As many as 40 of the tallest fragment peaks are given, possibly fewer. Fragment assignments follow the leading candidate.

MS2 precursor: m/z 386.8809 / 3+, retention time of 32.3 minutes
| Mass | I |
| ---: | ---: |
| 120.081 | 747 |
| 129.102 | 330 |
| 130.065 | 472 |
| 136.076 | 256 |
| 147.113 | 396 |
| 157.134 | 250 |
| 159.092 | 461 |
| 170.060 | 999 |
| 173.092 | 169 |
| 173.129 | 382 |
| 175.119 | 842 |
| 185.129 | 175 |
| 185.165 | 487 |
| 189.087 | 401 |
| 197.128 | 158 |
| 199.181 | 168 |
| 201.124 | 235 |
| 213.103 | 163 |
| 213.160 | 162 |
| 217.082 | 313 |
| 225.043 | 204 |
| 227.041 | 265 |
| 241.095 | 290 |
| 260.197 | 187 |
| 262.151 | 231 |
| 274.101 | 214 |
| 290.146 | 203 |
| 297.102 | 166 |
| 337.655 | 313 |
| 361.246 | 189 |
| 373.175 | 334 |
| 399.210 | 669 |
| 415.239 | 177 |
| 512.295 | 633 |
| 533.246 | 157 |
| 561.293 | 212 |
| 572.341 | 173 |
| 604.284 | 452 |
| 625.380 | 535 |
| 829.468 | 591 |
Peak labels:
175.12  y1 +R
262.15  y2 +S
399.21  y3 +H
512.30  y4 +I
625.38  y5 +L
829.47  y7 +GF
415.24  y7(2+)
201.12  b2 +LS
173.13  a2
120.08  imm(F)
Peptide candidates:
  LSEGFLIHSR, probability 0.99
Mods: none
Elemental formula: C52H83N15O15
Calculated mass: 1157.6193 Da
Mass error: +1.3 ppm
Matched intensity: 37%

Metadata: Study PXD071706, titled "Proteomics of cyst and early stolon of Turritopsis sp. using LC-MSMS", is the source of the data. Sample conditions: organism: Turritopsis sp; material: early stolon; treatment: mechanical injury. Protein digestion was performed with trypsin. MS instrument: LTQ Orbitrap | fragmentation: HCD.